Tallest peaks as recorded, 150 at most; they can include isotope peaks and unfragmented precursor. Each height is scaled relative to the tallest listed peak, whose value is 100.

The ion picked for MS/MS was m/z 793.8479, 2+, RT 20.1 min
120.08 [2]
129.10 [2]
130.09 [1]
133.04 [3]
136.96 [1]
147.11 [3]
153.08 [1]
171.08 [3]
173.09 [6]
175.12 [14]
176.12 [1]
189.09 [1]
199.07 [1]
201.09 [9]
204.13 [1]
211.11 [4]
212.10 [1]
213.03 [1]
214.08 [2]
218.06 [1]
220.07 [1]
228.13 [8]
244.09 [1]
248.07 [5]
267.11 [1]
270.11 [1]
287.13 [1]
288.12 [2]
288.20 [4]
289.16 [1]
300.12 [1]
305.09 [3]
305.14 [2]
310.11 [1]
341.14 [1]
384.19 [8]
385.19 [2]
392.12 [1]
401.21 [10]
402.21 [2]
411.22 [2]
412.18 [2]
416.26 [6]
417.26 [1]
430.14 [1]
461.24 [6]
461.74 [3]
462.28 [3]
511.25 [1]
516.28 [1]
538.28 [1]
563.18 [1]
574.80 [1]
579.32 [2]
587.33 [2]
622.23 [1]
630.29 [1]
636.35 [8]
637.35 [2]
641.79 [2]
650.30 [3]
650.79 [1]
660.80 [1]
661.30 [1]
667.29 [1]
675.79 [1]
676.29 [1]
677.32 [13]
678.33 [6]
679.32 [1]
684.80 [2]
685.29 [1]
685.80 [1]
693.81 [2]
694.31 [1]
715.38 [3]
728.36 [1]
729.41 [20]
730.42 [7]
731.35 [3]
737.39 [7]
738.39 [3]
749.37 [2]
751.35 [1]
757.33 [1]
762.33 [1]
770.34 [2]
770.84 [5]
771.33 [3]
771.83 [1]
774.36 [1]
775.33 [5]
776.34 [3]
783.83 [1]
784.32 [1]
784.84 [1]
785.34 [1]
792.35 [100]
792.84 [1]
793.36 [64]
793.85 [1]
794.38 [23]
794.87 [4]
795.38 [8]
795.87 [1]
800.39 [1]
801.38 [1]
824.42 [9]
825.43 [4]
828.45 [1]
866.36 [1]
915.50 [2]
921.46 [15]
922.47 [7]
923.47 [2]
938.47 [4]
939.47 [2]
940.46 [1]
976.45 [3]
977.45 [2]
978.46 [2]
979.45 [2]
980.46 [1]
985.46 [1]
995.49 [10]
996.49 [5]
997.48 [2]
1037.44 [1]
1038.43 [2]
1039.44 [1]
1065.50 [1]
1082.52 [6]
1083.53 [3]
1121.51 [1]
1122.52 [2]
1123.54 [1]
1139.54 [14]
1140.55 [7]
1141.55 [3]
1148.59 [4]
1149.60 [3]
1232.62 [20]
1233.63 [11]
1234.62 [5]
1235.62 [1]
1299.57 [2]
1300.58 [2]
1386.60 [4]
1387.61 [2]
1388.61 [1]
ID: AESC(cam)GSGNSTGYQIR, high
Modifications: carbamidomethylation on C4
Formula: C62H99N21O26S
Calculated monoisotopic mass: 1585.6791 Da
Matched intensity: 26%
Bond coverage: 13 of 14
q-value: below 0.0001
Protein's organism: Homo sapiens
Neutral mass: 1585.681 Da
Stretches of unproven order: A1-E2
Ions assigned:
ion	m/z
y_1	175.12
y_2	288.20
y_3	416.26
y_4	579.32
y_5	636.35
y_6	737.39
y_7	824.42
y_8	938.47
y_9	995.49
y_10	1082.52
y_11	1139.54
y_12	1299.57
y_13	1386.60
y_13++	693.81
b_2	201.09
b_3	288.12
y_10-NH3	1065.50
y_11-NH3	1122.52
y_13-H2O++	684.80
b_3-H2O	270.11
b_4-H2O	430.14
a_2	173.09
p-H2O++	784.84
int SC(cam)G	305.09
int SC(cam)GS	392.12
imm. C(cam)	133.04
y_1 iso1	176.12
y_3 iso1	417.26
y_5 iso1	637.35
y_13-H2O++ iso1	685.29
y_13-H2O++ iso2	685.80
y_13++ iso1	694.31
y_6 iso1	738.39
p-H2O++ iso1	785.34
y_7 iso1	825.43
y_8 iso1	939.47
y_9 iso1	996.49
y_10 iso1	1083.53
y_11 iso1	1140.55
y_11 iso2	1141.55
y_12 iso1	1300.58
y_13 iso1	1387.61
y_13 iso2	1388.61

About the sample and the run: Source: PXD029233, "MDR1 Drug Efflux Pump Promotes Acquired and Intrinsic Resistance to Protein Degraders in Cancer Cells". Sample origin: Homo sapiens. Recorded for this sample: strain: SUM159; material: cancer cells; resistance: MZ1-resistant; extract: total proteome. Proteins were subjected to digestion with trypsin. Fragment ions were generated by HCD.